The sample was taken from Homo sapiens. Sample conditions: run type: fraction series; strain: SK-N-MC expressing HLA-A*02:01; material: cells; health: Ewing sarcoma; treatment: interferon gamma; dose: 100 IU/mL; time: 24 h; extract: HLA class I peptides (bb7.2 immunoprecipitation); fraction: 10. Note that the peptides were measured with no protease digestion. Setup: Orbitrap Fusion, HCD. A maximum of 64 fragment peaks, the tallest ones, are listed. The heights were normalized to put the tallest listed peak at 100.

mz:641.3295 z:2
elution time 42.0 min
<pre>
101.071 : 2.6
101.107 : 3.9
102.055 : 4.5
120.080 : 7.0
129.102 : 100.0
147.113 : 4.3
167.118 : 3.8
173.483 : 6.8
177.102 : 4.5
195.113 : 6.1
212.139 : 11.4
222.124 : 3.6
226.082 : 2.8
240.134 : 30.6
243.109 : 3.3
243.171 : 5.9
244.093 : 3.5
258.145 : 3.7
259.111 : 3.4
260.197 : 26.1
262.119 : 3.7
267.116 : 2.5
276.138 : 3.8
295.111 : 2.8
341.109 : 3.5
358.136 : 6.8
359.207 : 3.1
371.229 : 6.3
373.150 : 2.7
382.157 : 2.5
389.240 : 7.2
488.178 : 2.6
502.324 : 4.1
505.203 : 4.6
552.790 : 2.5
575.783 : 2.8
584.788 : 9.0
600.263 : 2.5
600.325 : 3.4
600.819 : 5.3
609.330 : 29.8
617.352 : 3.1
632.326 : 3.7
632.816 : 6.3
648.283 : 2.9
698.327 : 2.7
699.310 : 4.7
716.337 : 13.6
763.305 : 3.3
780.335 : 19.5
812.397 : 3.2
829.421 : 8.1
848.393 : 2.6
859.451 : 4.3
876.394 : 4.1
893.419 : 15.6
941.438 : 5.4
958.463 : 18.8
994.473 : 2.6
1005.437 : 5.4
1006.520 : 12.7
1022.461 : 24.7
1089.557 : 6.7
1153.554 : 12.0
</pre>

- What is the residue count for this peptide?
  Its length is 10 residues.

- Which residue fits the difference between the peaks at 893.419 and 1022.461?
  The gap comes to 129.042. The residue that fits is glutamate (E), residue mass 129.043.

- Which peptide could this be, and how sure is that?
  KM[Oxidation]FNQDIEKL
Est. probability: 99%
Alternative assignments: nothing close

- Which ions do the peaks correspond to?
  {"immonium Q": 101.071, "a1": 101.107, "immonium E": 102.055, "immonium F": 120.080, "b2-CH4SO": 212.139, "y2-NH3": 243.171, "b2-NH3": 259.111, "y2": 260.197, "b2": 276.138, "NQD internal": 358.136, "b3-CH4SO": 359.207, "y3-H2O": 371.229, "b6-NH3 2+": 382.157, "y3": 389.240, "y4": 502.324, "FNQD internal": 505.203, "b9 2+": 575.783, "y5-NH3": 600.325, "prec-CH4SO 2+": 609.330, "y5": 617.352, "prec-H2O 2+": 632.326, "prec-NH3 2+": 632.816, "b5-NH3": 648.283, "b6-CH4SO": 716.337, "b6-NH3": 763.305, "b6": 780.335, "b7-CH4SO": 829.421, "y7": 859.451, "b7-NH3": 876.394, "b7": 893.419, "b8-CH4SO": 958.463, "b8-NH3": 1005.437, "y8": 1006.520, "b8": 1022.461, "y9-CH4SO": 1089.557, "y9": 1153.554}